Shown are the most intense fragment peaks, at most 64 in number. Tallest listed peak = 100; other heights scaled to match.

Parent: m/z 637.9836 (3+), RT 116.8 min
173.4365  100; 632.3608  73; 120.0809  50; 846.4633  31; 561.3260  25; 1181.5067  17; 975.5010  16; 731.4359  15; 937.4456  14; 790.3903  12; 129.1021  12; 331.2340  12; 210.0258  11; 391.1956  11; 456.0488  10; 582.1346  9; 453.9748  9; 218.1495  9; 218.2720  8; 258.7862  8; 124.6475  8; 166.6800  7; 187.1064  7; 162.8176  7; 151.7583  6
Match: FKDVQDGFEDVATELAK
Chance of being right: 99%
Formula: C85H130N20O30
Monoisotopic mass: 1910.9262 Da
Intensity explained: 58%
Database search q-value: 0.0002
From protein: Leucine-rich repeat and coiled-coil domain-containing protein 1 (Lrrcc1, Q69ZB0)
Protein positions: 648-664
Organism: Mus musculus
Measured neutral mass: 1910.929 Da
Residues the ladder does not order: F1-D3, V4-F8, T13-E14, A16-K17
Fragment annotation:
173.4365  100 unknown; 632.3608  73 y6+; 120.0809  50 immonium F; 846.4633  31 y8+; 561.3260  25 y5+; 1181.5067  17 b10+; 975.5010  16 y9+; 731.4359  15 y7+; 937.4456  14 b8+; 790.3903  12 unknown; 129.1021  12 y1-H2O+; 331.2340  12 y3+; 210.0258  11 unknown; 391.1956  11 b3+; 456.0488  10 unknown; 582.1346  9 unknown; 453.9748  9 unknown; 218.1495  9 y2+; 218.2720  8 unknown; 258.7862  8 unknown; 124.6475  8 unknown; 166.6800  7 unknown; 187.1064  7 unknown; 162.8176  7 unknown; 151.7583  6 unknown

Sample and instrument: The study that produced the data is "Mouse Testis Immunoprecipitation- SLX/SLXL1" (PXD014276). Origin (species): Mus musculus. Conditions of this sample: material: testis lysate; treatment: SLX/SLXL1 antibody immunoprecipitation. Peptides were produced with trypsin as the protease. Peptides were fragmented with HCD.